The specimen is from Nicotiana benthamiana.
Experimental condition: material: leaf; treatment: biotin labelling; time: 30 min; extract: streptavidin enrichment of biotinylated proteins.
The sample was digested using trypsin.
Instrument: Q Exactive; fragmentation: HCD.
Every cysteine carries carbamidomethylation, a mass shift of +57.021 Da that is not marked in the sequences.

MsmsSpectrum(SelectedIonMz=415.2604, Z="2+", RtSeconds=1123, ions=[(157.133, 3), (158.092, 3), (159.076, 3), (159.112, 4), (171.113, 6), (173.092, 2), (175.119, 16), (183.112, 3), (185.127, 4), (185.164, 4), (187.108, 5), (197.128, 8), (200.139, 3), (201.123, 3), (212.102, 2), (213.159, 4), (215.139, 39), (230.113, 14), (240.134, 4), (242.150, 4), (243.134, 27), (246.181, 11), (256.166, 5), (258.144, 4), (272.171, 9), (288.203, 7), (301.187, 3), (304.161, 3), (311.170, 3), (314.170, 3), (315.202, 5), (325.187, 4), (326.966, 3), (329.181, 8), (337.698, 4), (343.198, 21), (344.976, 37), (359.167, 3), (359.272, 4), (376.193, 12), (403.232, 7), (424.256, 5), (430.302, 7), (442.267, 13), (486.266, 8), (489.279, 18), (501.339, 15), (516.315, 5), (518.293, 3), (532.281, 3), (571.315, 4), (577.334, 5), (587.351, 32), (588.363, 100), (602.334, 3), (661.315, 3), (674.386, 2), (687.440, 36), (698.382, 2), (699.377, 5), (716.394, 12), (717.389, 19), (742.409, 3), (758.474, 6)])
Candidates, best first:
1. AAVSAALVK: 99%
Modifications: none; Chemical formula: C37H68N10O11; Theoretical neutral mass: 828.5069 Da; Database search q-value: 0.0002; Order not shown by the fragments: A6-L7, V8-K9
Fragment ions: int(SAA-H2O) 212.102, int(SAA) 230.113, int(AVS-H2O) 240.134, b3 242.150, y2 246.181, int(AAL) 256.166, int(AVS) 258.144, a4 301.187, b4-H2O 311.170, b4 329.181, int(SAAL) 343.198, y4 430.302, y5 501.339, y7 687.440, y8 758.474
Probably mixed in: LEAIVER, 2+, precursor 415.24. Ions: y1 175.119, b2 243.134, y2 304.161, b3 314.170, y3 403.232, y4 516.315, y5 587.351, y6 716.394